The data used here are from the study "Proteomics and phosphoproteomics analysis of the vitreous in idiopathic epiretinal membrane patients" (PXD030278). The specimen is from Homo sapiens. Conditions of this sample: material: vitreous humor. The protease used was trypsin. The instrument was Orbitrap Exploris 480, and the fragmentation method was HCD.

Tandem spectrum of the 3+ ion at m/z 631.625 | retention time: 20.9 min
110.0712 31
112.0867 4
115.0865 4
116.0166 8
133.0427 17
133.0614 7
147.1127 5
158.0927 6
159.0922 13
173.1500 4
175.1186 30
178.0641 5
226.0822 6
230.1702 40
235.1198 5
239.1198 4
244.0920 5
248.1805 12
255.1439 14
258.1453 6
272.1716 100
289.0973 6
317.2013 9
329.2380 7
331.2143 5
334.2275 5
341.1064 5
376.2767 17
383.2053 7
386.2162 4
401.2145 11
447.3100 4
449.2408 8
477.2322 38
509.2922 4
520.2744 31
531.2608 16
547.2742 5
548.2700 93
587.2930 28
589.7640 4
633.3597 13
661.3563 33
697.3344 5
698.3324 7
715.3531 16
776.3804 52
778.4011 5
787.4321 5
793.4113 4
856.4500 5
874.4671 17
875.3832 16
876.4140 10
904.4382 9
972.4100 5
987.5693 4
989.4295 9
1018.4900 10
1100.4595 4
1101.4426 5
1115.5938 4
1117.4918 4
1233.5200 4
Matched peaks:
  272.1716 y2
  548.2700 b3
  776.3804 b5
  230.1702 intact tag
  477.2322 b2
  661.3563 b4
  520.2744 a3
  175.1186 y1
  587.2930 y4
  133.0427 immonium C(cam)
  715.3531 y5
  875.3832 y6
  255.1439 y2-NH3
  633.3597 a4
  159.0922 immonium W
  401.2145 y3
  1018.4900 b7
  989.4295 y7
  317.2013 b1
  904.4382 b6
  449.2408 a2
  698.3324 y5-NH3
  383.2053 y3-H2O
  158.0927 y1-NH3
  289.0973 internal C(cam)Q
  244.0920 internal DQ
  697.3344 y5-H2O
  112.0867 immonium R-NH3
  1100.4595 y8-NH3
  1117.4918 y8
Top hit: (tmt)-SC(cam)ALDQNC(cam)QWEPR (secure)
PTMs: a TMT 6/10/11-plex tag on the N-terminus, carbamidomethylation on C2 and carbamidomethylation on C8
Elemental formula: C75[13C]4H122N23[15N]O26S2
Theoretical neutral mass: 1891.8508 Da